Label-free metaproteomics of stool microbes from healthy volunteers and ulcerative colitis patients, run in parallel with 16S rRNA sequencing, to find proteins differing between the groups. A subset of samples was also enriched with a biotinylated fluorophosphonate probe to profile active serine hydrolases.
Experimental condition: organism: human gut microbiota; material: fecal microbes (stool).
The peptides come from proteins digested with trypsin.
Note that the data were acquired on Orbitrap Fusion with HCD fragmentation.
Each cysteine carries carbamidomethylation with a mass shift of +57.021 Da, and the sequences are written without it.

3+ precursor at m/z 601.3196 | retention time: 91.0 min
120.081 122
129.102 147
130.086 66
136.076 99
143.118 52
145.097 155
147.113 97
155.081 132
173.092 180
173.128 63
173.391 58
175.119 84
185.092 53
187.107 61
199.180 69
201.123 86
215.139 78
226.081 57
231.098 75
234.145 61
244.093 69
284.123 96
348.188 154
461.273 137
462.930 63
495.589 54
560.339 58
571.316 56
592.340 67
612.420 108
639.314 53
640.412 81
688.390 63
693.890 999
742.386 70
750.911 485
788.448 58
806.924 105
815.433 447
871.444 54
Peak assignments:
Imm-F: 120.081
y1-H2O: 129.102
y1-NH3: 130.086
a2: 145.097
y1: 147.113
b2-H2O: 155.081
b2: 173.092
internal-TV-CO: 173.128
internal-TV: 201.123
internal-EN-H2O: 226.081
internal-TE: 231.098
y2: 234.145
internal-EN: 244.093
b3-H2O: 284.123
y4: 348.188
y5: 461.273
y6: 560.339
y13^2: 693.890
y14^2: 750.911
y15-NH3^2: 806.924
y15^2: 815.433
Assignment: ATENPERPFTVVLGGSK
P(correct): 0.99
Mass error: -0.0 ppm; Intensity explained: 75%; Bonds covered: 8 of 16; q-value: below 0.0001; Precursor neutral mass: 1800.937 Da